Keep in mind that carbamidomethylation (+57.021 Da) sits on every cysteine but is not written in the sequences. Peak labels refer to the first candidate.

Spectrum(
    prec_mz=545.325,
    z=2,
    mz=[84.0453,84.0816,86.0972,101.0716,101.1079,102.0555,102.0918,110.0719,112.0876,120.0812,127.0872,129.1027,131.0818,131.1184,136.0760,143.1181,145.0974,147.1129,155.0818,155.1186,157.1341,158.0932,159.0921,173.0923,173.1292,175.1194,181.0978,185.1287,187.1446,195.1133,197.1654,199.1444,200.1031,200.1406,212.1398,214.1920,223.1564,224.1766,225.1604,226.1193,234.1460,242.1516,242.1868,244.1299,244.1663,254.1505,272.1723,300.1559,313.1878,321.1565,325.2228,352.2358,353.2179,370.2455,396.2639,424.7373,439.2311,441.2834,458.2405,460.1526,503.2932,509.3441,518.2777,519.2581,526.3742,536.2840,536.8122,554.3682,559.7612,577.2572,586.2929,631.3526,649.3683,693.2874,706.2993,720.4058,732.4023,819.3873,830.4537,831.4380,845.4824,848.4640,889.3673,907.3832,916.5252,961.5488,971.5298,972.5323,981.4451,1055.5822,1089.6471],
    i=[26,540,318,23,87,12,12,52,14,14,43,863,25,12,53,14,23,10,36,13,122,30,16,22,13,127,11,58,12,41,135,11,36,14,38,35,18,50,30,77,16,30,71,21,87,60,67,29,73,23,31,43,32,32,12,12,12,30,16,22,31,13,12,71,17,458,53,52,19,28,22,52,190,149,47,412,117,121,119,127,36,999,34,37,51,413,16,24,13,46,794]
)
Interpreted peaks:
848.46: y7
1089.65: parent
84.08: K-NH3 immonium
536.28: y4
961.55: y8
720.41: y6
86.10: L/I immonium
649.37: y5
175.12: y1
831.44: y7-NH3
157.13: internal AL-CO
830.45: y7-H2O
101.11: a1
313.19: internal IQA
519.26: y4-NH3
242.19: b2
185.13: internal AL
136.08: Y immonium
536.81: parent-NH3^2
554.37: b5
631.35: y5-H2O
224.18: b2-H2O
352.24: b3-H2O
212.14: b4-H2O^2
200.10: internal QA
214.19: a2
353.22: b3-NH3
370.25: b3
158.09: y1-NH3
225.16: b2-NH3
441.28: b4
242.15: internal IQ
84.05: Q-NH3 immonium
321.16: y2-NH3
101.07: Q immonium
526.37: a5
112.09: R-NH3 immonium
424.74: y7^2
439.23: y3
518.28: y4-H2O
Proposed sequence: KIQALPTYR (99%)
Modifications: none | Calculated mass: 1088.6342 Da | Neutral mass: 1088.635 Da | Order taken from the database: T7-Y8

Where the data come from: The sample was obtained from Enterobacter cloacae. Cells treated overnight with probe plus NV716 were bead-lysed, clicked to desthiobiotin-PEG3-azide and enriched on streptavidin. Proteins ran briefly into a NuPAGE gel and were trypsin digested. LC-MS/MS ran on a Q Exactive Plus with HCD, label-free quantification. Conditions of this sample: strain: ATCC 23355; material: cell lysate; extract: streptavidin enrichment of click-labelled proteins. For digestion, trypsin was used. Analysis was carried out on Q Exactive Plus. Fragment peaks have been charge-reduced to 1+ wherever their charge could be determined.